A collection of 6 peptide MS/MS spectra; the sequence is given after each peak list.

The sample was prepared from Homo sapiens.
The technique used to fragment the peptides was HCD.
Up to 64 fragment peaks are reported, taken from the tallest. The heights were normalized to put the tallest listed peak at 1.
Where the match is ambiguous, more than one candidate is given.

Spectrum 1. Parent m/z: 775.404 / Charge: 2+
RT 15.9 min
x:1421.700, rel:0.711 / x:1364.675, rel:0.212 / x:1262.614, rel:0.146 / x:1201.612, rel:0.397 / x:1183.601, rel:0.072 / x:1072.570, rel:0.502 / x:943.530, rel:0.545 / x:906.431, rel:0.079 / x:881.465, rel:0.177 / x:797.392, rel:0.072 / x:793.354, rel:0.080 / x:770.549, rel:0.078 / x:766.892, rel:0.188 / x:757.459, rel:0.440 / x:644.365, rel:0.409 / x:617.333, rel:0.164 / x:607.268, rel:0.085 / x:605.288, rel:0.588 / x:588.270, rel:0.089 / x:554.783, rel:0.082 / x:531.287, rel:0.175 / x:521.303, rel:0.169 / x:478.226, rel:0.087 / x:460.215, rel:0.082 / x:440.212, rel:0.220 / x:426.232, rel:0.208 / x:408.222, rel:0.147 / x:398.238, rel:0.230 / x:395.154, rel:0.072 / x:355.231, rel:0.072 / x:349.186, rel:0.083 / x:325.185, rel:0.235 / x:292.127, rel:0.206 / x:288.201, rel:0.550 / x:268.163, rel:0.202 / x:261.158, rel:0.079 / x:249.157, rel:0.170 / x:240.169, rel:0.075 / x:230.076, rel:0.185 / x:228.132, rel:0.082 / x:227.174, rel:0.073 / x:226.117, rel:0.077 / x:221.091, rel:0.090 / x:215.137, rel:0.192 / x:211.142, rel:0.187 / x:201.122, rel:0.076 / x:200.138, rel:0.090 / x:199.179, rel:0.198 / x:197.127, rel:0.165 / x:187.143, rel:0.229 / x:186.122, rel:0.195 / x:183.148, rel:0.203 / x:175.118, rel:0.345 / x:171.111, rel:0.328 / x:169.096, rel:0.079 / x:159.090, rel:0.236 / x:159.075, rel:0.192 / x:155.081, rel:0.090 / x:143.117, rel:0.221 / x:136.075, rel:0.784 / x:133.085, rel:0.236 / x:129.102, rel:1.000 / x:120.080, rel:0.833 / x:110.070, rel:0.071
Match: KGYEEWLLNEIR (confident, 99%)
Assignments: 136.075: imm. Y, 159.090: imm. W, 169.096: b2-NH3, 175.118: y1, 186.122: b2, 199.179: internal-LL-CO, 200.138: internal-LN-CO, 221.091: internal-GY, 227.174: internal-LL, 228.132: internal-LN, 288.201: y2, 349.186: b3, 460.215: b4-H2O, 478.226: b4, 531.287: y4, 607.268: b5, 644.365: y5, 757.459: y6, 766.892: parent-NH3^2+, 793.354: b6, 906.431: b7, 943.530: y7, 1072.570: y8, 1183.601: y9-H2O, 1201.612: y9, 1364.675: y10, 1421.700: y11

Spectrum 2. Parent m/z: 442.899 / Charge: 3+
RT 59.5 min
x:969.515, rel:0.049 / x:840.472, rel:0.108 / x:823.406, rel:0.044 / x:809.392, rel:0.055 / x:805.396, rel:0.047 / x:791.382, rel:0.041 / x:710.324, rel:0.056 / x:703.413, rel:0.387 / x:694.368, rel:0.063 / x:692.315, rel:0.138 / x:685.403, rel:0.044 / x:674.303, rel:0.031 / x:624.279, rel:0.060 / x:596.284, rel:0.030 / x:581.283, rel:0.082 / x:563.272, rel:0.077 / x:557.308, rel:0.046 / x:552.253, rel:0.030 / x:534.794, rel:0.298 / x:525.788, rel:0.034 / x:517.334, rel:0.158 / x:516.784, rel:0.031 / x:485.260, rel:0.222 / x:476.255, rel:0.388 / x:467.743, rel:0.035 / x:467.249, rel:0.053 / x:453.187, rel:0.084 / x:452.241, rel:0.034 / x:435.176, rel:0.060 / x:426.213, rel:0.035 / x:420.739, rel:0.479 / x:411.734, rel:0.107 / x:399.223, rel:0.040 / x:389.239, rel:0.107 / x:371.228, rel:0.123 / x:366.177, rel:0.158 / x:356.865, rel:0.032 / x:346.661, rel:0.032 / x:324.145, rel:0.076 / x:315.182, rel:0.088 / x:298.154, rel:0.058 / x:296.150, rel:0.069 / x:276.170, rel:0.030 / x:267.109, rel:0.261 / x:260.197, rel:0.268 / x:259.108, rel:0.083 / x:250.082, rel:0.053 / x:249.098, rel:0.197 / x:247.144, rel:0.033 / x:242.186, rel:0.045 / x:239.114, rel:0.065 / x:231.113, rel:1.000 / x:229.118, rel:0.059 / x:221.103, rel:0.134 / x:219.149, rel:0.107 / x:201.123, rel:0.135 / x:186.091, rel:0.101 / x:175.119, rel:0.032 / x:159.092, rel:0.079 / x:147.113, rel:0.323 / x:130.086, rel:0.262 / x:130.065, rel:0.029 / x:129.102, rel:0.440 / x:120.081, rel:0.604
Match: (pyro)-QFVEHWKELK (confident, 99%)
Assignments: 120.081: imm. F, 129.102: y1-H2O, 130.086: y1-NH3, 147.113: y1, 159.092: imm. W, 201.123: internal-VE-CO, 219.149: internal-FV-CO, 229.118: internal-VE, 231.113: a2, 239.114: internal-EH-CO, 242.186: y2-H2O, 247.144: internal-FV, 249.098: internal-EH-H2O, 259.108: b2, 260.197: y2, 267.109: internal-EH, 296.150: internal-HW-CO, 315.182: internal-WK, 324.145: internal-HW, 356.865: y8^3+, 366.177: internal-VEH, 371.228: y3-H2O, 389.239: y3, 411.734: y6-H2O^2+, 420.739: y6^2+, 435.176: internal-EHW-H2O, 452.241: internal-HWK, 453.187: internal-EHW, 476.255: y7-H2O^2+, 485.260: y7^2+, 517.334: y4, 525.788: y8-H2O^2+, 534.794: y8^2+, 552.253: internal-VEHW, 557.308: internal-WKEL, 581.283: internal-EHWK, 596.284: a5, 624.279: b5, 685.403: y5-H2O, 703.413: y5, 840.472: y6, 969.515: y7

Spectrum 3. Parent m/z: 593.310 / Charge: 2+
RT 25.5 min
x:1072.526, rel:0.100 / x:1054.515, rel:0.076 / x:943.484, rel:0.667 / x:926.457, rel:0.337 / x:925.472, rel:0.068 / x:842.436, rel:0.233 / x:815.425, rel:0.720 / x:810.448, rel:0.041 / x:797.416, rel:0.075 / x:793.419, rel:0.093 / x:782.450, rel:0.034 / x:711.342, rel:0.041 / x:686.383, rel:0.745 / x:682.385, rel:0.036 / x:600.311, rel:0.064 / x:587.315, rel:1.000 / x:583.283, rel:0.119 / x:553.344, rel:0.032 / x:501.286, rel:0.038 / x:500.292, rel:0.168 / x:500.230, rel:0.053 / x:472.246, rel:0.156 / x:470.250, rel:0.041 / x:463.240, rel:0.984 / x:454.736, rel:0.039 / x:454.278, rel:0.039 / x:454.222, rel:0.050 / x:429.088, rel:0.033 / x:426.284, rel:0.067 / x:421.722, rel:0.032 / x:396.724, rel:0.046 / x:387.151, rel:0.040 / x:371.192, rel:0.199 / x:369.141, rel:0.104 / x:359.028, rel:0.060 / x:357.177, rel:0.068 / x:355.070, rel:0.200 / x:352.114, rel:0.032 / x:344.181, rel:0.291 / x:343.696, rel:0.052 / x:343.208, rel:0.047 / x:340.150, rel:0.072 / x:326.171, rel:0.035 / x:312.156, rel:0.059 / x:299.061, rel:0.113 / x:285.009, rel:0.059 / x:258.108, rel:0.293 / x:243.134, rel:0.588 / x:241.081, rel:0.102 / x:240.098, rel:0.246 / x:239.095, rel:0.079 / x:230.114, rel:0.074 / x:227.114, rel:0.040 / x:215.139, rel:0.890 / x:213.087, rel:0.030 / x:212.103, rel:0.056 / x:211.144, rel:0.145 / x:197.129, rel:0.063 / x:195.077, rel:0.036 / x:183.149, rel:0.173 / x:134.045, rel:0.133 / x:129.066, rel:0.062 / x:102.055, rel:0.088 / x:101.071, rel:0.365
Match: LEQEVSRPID (confident, 99%)
Assignments: 101.071: imm. Q, 102.055: imm. E, 134.045: y1, 183.149: internal-PI-CO, 211.144: internal-PI, 215.139: a2, 230.114: internal-EQ-CO, 240.098: internal-EQ-H2O, 243.134: b2, 258.108: internal-EQ, 326.171: y3-H2O, 343.208: internal-VSR, 343.696: y6^2+, 344.181: y3, 357.177: internal-QEV, 369.141: internal-EQE-H2O, 371.192: b3, 387.151: internal-EQE, 421.722: b7^2+, 454.278: internal-SRPI, 463.240: y8-H2O^2+, 470.250: b8^2+, 472.246: y8^2+, 500.230: b4, 587.315: y5, 686.383: y6, 797.416: y7-H2O, 815.425: y7, 842.436: b7, 925.472: y8-H2O, 926.457: y8-NH3, 943.484: y8, 1054.515: y9-H2O, 1072.526: y9

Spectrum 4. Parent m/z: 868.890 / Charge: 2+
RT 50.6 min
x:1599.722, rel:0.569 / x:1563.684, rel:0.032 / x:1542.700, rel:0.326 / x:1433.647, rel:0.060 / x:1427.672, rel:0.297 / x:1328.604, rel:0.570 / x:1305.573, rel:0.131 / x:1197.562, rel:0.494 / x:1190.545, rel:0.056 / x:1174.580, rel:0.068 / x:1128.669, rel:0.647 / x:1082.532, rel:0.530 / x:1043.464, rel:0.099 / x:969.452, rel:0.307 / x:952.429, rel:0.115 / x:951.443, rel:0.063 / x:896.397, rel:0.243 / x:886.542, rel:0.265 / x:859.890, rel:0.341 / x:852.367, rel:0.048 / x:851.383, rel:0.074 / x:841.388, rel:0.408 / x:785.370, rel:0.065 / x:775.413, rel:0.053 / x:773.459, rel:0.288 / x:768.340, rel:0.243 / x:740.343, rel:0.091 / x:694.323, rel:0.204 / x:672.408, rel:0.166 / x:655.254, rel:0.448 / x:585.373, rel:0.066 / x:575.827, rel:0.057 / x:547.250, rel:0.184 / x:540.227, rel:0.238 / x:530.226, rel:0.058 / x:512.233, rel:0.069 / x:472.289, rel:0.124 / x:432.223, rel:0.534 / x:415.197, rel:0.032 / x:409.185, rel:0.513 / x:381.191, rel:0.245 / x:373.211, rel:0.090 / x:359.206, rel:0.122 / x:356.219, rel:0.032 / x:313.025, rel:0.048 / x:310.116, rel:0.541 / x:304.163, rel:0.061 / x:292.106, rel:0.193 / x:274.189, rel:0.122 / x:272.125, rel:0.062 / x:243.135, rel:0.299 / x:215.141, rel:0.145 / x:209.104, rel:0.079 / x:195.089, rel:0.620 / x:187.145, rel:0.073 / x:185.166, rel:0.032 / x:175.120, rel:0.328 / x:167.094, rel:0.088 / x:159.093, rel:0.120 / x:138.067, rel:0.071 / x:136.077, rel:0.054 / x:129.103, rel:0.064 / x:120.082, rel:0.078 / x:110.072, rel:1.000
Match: HGDVMDLQFFDQER (fairly confident, 90%)
Assignments: 110.072: imm. H, 120.082: imm. F, 167.094: a2, 175.120: y1, 195.089: b2, 272.125: internal-GDV, 292.106: b3-H2O, 304.163: y2, 310.116: b3, 381.191: a4, 409.185: b4, 415.197: y3-NH3, 432.223: y3, 512.233: a5, 530.226: y4-NH3, 540.227: b5, 547.250: y4, 655.254: b6, 694.323: y5, 740.343: a7, 768.340: b7, 841.388: y6, 859.890: parent-H2O^2+, 896.397: b8, 951.443: y7-H2O, 952.429: y7-NH3, 969.452: y7, 1043.464: b9, 1082.532: y8, 1190.545: b10, 1197.562: y9, 1305.573: b11, 1328.604: y10, 1427.672: y11, 1542.700: y12, 1599.722: y13

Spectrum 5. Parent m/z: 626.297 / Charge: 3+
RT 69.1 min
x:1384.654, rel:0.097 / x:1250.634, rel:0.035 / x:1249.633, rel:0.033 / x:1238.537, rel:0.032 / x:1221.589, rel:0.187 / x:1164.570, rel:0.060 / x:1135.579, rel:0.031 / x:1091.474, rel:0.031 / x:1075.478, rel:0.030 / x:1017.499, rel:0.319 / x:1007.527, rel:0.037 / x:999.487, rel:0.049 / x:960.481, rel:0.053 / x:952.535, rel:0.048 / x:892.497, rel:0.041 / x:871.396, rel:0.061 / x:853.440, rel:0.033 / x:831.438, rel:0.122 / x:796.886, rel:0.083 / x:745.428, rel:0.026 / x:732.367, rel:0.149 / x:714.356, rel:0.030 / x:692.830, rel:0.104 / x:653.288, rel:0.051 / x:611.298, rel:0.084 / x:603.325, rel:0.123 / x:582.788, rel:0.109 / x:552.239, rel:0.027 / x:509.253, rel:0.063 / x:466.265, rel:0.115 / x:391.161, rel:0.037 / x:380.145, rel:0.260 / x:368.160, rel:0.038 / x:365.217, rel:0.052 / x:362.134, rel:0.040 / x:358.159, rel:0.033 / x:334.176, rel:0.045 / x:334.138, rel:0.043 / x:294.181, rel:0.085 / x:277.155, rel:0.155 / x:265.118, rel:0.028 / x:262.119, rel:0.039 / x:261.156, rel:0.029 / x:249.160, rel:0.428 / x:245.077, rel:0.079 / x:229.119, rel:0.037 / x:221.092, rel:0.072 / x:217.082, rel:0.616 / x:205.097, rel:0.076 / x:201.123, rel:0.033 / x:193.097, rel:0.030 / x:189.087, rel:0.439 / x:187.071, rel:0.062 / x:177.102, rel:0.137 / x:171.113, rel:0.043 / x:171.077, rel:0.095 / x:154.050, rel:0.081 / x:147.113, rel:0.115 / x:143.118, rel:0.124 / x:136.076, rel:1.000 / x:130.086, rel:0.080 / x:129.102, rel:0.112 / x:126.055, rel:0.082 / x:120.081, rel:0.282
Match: SEYIYGFGEVEHTAFK (confident, 99%)
Assignments: 120.081: imm. F, 129.102: y1-H2O, 130.086: y1-NH3, 136.076: imm. Y, 147.113: y1, 177.102: internal-GF-CO, 187.071: internal-GE, 189.087: a2, 193.097: internal-YG-CO, 201.123: internal-EV-CO, 205.097: internal-GF, 217.082: b2, 221.092: internal-YG, 229.119: internal-EV, 262.119: internal-GFG, 277.155: y2-NH3, 294.181: y2, 334.138: internal-FGE, 334.176: internal-IYG, 358.159: internal-EVE, 362.134: b3-H2O, 365.217: y3, 368.160: internal-YGF, 380.145: b3, 391.161: internal-GFGE, 466.265: y4, 509.253: y9^2+, 582.788: y10^2+, 603.325: y5, 611.298: y11^2+, 692.830: y12^2+, 714.356: y6-H2O, 732.367: y6, 831.438: y7, 960.481: y8, 999.487: y9-H2O, 1017.499: y9, 1164.570: y10, 1221.589: y11, 1384.654: y12

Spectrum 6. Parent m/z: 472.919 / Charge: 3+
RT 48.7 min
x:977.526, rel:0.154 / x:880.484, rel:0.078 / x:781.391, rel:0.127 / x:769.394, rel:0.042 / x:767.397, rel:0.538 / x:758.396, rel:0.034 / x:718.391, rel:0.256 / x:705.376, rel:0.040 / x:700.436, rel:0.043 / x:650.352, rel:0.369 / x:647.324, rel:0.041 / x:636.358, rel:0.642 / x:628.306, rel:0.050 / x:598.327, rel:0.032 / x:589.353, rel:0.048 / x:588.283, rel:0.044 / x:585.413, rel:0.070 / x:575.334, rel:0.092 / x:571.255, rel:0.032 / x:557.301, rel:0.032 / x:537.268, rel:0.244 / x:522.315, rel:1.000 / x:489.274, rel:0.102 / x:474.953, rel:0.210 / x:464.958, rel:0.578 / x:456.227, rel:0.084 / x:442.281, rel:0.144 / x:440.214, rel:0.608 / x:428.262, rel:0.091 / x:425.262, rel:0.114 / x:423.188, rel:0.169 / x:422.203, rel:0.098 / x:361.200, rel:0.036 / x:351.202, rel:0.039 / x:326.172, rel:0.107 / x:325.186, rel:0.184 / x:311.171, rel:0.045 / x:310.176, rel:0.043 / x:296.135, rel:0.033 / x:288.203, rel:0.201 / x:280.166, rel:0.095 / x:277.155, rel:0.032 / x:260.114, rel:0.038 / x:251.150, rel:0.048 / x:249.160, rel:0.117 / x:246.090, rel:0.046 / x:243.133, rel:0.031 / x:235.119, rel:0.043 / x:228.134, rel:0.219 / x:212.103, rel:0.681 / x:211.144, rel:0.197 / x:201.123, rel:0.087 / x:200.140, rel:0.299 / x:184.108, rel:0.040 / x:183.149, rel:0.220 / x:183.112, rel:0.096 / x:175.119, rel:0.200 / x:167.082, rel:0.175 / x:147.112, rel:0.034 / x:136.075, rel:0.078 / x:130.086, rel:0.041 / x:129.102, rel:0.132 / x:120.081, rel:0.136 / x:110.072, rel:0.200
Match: PNLDPLMNPHIR (confident, 99%)
Assignments: 110.072: imm. H, 175.119: y1, 183.149: internal-PL-CO, 184.108: a2, 200.140: internal-NL-CO, 211.144: internal-PL, 212.103: b2, 228.134: internal-NL, 235.119: internal-PH, 246.090: internal-MN, 251.150: internal-HI, 288.203: y2, 325.186: b3, 326.172: internal-LDP, 422.203: b4-H2O, 423.188: b4-NH3, 425.262: y3, 440.214: b4, 456.227: internal-PLMN, 489.274: y8^2+, 522.315: y4, 537.268: b5, 636.358: y5, 650.352: b6, 767.397: y6, 781.391: b7, 880.484: y7, 977.526: y8